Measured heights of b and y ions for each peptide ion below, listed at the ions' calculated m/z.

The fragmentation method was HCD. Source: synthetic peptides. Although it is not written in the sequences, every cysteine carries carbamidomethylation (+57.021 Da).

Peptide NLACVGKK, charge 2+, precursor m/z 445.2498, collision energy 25
147.113 [4] (y1)
228.134 [27] (b2)
275.208 [1] (y2)
296.168 [1] (y5(2+))
299.171 [6] (b3)
331.686 [3] (y6(2+))
332.229 [4] (y3)
372.197 [1] (b7(2+))
388.228 [16] (y7(2+))
431.298 [4] (y4)
459.202 [2] (b4)
558.270 [1] (b5)
591.328 [18] (y5)
615.292 [1] (b6)
662.365 [100] (y6)
743.387 [1] (b7)
775.449 [4] (y7)

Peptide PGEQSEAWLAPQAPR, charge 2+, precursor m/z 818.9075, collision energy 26
155.081 [3] (b2)
175.119 [1] (y1)
272.172 [12] (y2)
284.124 [13] (b3)
343.209 [7] (y3)
412.183 [24] (b4)
471.267 [1] (y4)
499.215 [7] (b5)
568.320 [100] (y5)
628.257 [15] (b6)
639.357 [67] (y6)
699.294 [21] (b7)
752.441 [45] (y7)
885.374 [18] (b8)
938.521 [40] (y8)
998.458 [23] (b9)
1009.558 [33] (y9)
1069.495 [32] (b10)
1138.600 [12] (y10)
1225.632 [16] (y11)
1294.606 [1] (b12)
1353.691 [4] (y12)
1365.643 [2] (b13)
1539.755 [1] (y14)

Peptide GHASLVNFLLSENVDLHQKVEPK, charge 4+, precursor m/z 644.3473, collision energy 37
147.113 [17] (y1)
187.108 [4] (y3(2+))
195.088 [15] (b2)
244.166 [100] (y2)
266.125 [22] (b3)
340.180 [8] (b7(2+))
353.157 [12] (b4)
373.208 [8] (y3)
413.714 [9] (b8(2+))
433.248 [5] (y7(2+))
466.241 [31] (b5)
470.256 [2] (b9(2+))
472.277 [7] (y4)
489.790 [6] (y8(2+))
547.304 [13] (y9(2+))
565.309 [32] (b6)
596.838 [5] (y10(2+))
600.372 [12] (y5)
653.859 [13] (y11(2+))
679.352 [82] (b7)
718.381 [7] (y12(2+))
728.430 [9] (y6)
761.897 [25] (y13(2+))
818.439 [28] (y14(2+))
826.421 [53] (b8)
865.489 [17] (y7)
874.981 [5] (y15(2+))
939.505 [15] (b9)
978.573 [7] (y8)
1093.600 [17] (y9)
1306.711 [3] (y11)

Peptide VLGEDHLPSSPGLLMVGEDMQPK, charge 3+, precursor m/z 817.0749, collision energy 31
147.113 [10] (y1)
213.160 [10] (b2)
244.166 [66] (y2)
372.224 [7] (y3)
503.265 [20] (y4)
595.296 [25] (b12(2+))
618.292 [13] (y5)
651.310 [15] (b6)
651.838 [27] (b13(2+))
659.331 [6] (y12(2+))
708.380 [20] (b14(2+))
747.334 [14] (y6)
764.394 [54] (b7)
773.900 [5] (b15(2+))
804.356 [100] (y7)
903.424 [65] (y8)
1034.464 [51] (y9)
1090.522 [11] (y20(2+))
1147.549 [16] (y10)
1189.585 [37] (b12)
1302.669 [42] (b13)
1317.654 [5] (y12)
1415.753 [11] (b14)
1546.793 [5] (b15)